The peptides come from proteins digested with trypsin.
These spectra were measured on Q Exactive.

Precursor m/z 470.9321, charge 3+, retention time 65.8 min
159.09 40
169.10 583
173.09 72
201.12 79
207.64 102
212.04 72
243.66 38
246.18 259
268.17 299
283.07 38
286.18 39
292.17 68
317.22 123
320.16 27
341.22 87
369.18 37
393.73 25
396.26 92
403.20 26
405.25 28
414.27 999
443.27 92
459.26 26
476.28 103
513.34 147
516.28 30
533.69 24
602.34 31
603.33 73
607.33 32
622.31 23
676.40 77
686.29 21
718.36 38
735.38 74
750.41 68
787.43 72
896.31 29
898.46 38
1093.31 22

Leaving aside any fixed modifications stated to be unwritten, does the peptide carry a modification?
Nope.

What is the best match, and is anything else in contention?
YKLAMQYVPAVK, 0.99

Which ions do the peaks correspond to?
internal PA 169.10, y4++ 207.64, y2 246.18, internal VPA 268.17, b2 292.17, y3 317.22, y4-H2O 396.26, b3 405.25, y4 414.27, b4-NH3 459.26, b4 476.28, y5 513.34, b5 607.33, y6 676.40, b6-NH3 718.36, b6 735.38, y7-NH3 787.43, b7 898.46

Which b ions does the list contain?
b2, b3, b4, b5, b6 and b7.